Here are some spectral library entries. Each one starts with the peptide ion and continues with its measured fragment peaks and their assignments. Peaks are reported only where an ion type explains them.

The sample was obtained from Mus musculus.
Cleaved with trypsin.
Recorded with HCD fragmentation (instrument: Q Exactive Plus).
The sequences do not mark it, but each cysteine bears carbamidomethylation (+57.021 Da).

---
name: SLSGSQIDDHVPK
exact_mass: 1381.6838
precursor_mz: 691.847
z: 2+
data:
  - {mz: 101.0710, h: 0.277, ann: "imm Q"}
  - {mz: 110.0714, h: 0.794, ann: "imm H"}
  - {mz: 129.1020, h: 0.519, ann: "y1-H2O+"}
  - {mz: 130.0863, h: 0.184, ann: "y1-NH3+"}
  - {mz: 147.1124, h: 0.442, ann: "y1+"}
  - {mz: 173.1283, h: 1.000, ann: "a2+"}
  - {mz: 201.1226, h: 0.452, ann: "b2+"}
  - {mz: 226.1554, h: 0.158, ann: "y2-H2O+"}
  - {mz: 244.1651, h: 0.884, ann: "y2+"}
  - {mz: 548.2734, h: 0.141, ann: "y10++"}
  - {mz: 591.7916, h: 0.271, ann: "y11++"}
  - {mz: 710.3444, h: 0.139, ann: "y6+"}
  - {mz: 823.4257, h: 0.133, ann: "y7+"}
  - {mz: 1182.5701, h: 0.169, ann: "y11+"}
Reliability: firm, 99%